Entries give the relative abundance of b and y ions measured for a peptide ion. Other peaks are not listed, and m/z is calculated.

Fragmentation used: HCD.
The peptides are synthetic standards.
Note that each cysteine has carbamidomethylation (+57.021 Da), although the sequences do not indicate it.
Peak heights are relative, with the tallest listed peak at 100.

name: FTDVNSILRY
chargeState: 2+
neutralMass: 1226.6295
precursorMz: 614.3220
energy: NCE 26
x: [182.081, 249.123, 338.182, 364.150, 383.216, 432.751, 451.266, 463.219, 490.264, 523.785, 540.788, 564.350, 577.262, 651.382, 664.294, 765.425, 777.378, 864.494, 890.462, 979.521, 1046.563, 1080.568]
y: [3, 38, 18, 39, 1, 1, 21, 14, 1, 18, 6, 14, 6, 33, 3, 96, 3, 29, 2, 100, 2, 22]
assignment: ["y1+", "b2+", "y2+", "b3+", "y6++", "y7++", "y3+", "b4+", "y8++", "b9++", "y9++", "y4+", "b5+", "y5+", "b6+", "y6+", "b7+", "y7+", "b8+", "y8+", "b9+", "y9+"]

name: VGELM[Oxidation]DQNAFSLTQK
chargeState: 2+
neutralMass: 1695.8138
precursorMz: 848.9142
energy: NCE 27
x: [147.113, 157.097, 275.171, 286.140, 376.219, 399.224, 489.303, 546.259, 576.335, 649.806, 661.286, 706.348, 723.404, 770.869, 789.345, 794.441, 799.380, 903.388, 908.484, 974.425, 1036.542, 1121.493, 1151.569, 1208.525, 1298.604, 1321.609, 1411.689, 1422.657, 1540.731, 1550.716, 1597.753]
y: [20, 16, 31, 71, 100, 30, 34, 23, 96, 18, 23, 53, 59, 7, 12, 43, 19, 9, 57, 17, 29, 14, 80, 5, 51, 5, 10, 4, 1, 1, 2]
assignment: ["y1+", "b2+", "y2+", "b3+", "y3+", "b4+", "y4+", "b5+", "y5+", "y11++", "b6+", "y12++", "y6+", "y13++", "b7+", "y7+", "y14++", "b8+", "y8+", "b9+", "y9+", "b10+", "y10+", "b11+", "y11+", "b12+", "y12+", "b13+", "y13+", "b14+", "y14+"]

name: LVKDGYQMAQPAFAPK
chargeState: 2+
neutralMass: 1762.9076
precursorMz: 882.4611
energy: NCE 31
x: [147.113, 213.160, 244.166, 315.203, 456.282, 462.271, 630.361, 676.366, 758.420, 776.385, 804.425, 825.919, 829.457, 935.466, 960.497, 1006.503, 1088.556, 1134.561, 1251.619, 1302.651, 1308.641, 1423.667, 1449.719, 1520.757, 1551.762]
y: [13, 8, 100, 43, 23, 11, 71, 15, 9, 81, 12, 16, 27, 5, 30, 4, 24, 18, 10, 3, 30, 29, 4, 12, 5]
assignment: ["y1+", "b2+", "y2+", "y3+", "b4+", "y4+", "y6+", "b6+", "y7+", "y14++", "b7+", "y15++", "y8+", "b8+", "y9+", "b9+", "y10+", "b10+", "y11+", "b12+", "y12+", "y13+", "b13+", "b14+", "y14+"]

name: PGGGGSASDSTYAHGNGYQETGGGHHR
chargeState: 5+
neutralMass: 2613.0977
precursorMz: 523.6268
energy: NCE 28
x: [155.081, 175.119, 212.103, 225.122, 310.654, 312.178, 326.146, 361.178, 413.178, 425.699, 484.215, 489.729, 502.891, 526.570, 563.280, 571.247, 571.260, 580.924, 599.771, 614.607, 620.301, 643.618, 681.960, 685.303, 686.274, 710.971, 721.349, 737.303, 753.833, 773.306, 789.351, 850.391, 870.883]
y: [9, 17, 9, 9, 17, 17, 20, 41, 55, 16, 57, 23, 21, 18, 17, 17, 17, 75, 8, 61, 45, 100, 97, 29, 22, 52, 29, 11, 28, 9, 18, 15, 9]
assignment: ["b2+", "y1+", "b3+", "y3++", "y6++", "y2+", "b5+", "y7++", "b6+", "y8++", "b7+", "y9++", "y14+++", "y15+++", "y5+", "b8+", "y10++", "y16+++", "y11++", "y17+++", "y6+", "y18+++", "y19+++", "y13++", "b9+", "y20+++", "y7+", "b17++", "y14++", "b10+", "y15++", "y8+", "y16++"]

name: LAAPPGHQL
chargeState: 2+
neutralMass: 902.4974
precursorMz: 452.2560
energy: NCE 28
x: [132.102, 185.128, 256.166, 260.160, 276.150, 324.677, 353.218, 360.195, 386.709, 397.219, 454.241, 551.294, 644.352, 648.346, 719.383, 772.410, 790.421]
y: [2, 64, 14, 2, 3, 61, 1, 7, 2, 4, 3, 51, 1, 100, 22, 1, 7]
assignment: ["y1+", "b2+", "b3+", "y2+", "y5++", "y6++", "b4+", "y7++", "b8++", "y3+", "y4+", "y5+", "b7+", "y6+", "y7+", "b8+", "y8+"]

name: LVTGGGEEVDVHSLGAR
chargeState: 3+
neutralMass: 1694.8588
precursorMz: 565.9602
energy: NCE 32
x: [175.119, 213.160, 246.156, 303.178, 314.207, 320.680, 370.214, 371.229, 416.262, 427.728, 477.262, 485.272, 503.294, 541.783, 597.293, 606.304, 614.314, 634.815, 640.353, 663.326, 691.837, 725.862, 739.421, 742.360, 743.357, 791.895, 854.448, 953.516, 1082.559, 1211.601, 1268.623, 1325.644]
y: [19, 62, 4, 23, 7, 11, 15, 1, 17, 9, 12, 2, 56, 17, 6, 10, 2, 19, 64, 46, 59, 2, 31, 100, 15, 5, 61, 31, 21, 4, 3, 2]
assignment: ["y1+", "b2+", "y2+", "y3+", "b3+", "y6++", "y7++", "b4+", "y4+", "y8++", "y9++", "b6+", "y5+", "y10++", "b12++", "y11++", "b7+", "y12++", "y6+", "y13++", "y14++", "b15++", "y7+", "y15++", "b8+", "y16++", "y8+", "y9+", "y10+", "y11+", "y12+", "y13+"]

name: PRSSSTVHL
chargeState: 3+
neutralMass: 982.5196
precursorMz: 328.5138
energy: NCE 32
x: [127.584, 132.102, 171.100, 214.616, 254.161, 269.161, 341.193, 368.229, 428.225, 469.277, 515.257, 556.309, 616.305, 715.373]
y: [4, 11, 9, 3, 55, 100, 11, 13, 28, 8, 13, 4, 24, 4]
assignment: ["b2++", "y1+", "b3++", "b4++", "b2+", "y2+", "b3+", "y3+", "b4+", "y4+", "b5+", "y5+", "b6+", "b7+"]

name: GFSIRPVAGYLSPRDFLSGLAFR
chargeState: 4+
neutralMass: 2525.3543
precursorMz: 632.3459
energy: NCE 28
x: [175.119, 205.097, 322.187, 325.685, 393.224, 443.251, 563.330, 624.840, 639.851, 650.362, 673.367, 683.367, 708.057, 739.909, 745.751, 774.762, 821.441, 828.473, 849.952, 882.465, 885.470, 885.494, 939.007, 1048.557, 1161.640, 1161.641]
y: [6, 8, 3, 6, 11, 3, 7, 4, 18, 19, 7, 36, 5, 28, 9, 100, 5, 8, 10, 13, 16, 16, 7, 9, 4, 4]
assignment: ["y1+", "b2+", "y2+", "y6++", "y3+", "b9++", "y5+", "b12++", "y11++", "y6+", "b13++", "y12++", "y19+++", "y13++", "y20+++", "y21+++", "y14++", "b8+", "y15++", "b16++", "y16++", "b9+", "b17++", "b10+", "y21++", "b11+"]